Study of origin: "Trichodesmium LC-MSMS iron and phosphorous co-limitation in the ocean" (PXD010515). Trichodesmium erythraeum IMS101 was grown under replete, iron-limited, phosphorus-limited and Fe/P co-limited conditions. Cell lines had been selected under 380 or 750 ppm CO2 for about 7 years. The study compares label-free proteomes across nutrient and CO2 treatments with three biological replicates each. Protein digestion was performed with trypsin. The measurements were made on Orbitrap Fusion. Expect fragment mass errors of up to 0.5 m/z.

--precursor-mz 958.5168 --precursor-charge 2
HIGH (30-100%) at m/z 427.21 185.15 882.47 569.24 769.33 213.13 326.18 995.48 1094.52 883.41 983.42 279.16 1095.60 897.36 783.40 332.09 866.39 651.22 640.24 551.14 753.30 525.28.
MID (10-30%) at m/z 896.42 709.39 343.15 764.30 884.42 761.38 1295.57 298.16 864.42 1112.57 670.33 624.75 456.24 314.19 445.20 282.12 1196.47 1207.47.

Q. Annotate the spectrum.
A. 279.16 (y2 +IF) | 709.39 (y6) | 213.13 (b2 +LV) | 326.18 (b3 +I) | 427.21 (b4 +T) | 866.39 (b8) | 995.48 (b9 +E) | 1094.52 (b10 +V) | 185.15 (a2) | 298.16 (a3) | 1095.60 (b10 isotope)

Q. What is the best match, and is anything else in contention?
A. LVITPDLNEVLDSEVIF (confidence 0.98)

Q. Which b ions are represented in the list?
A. b2, b3, b4, b8, b9 and b10.

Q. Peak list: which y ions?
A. y2 and y6.

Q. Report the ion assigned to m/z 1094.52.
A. m/z: 1094.52 | Ion: b10 | Description: the first 10 residues (LVITPDLNEV), charge 1+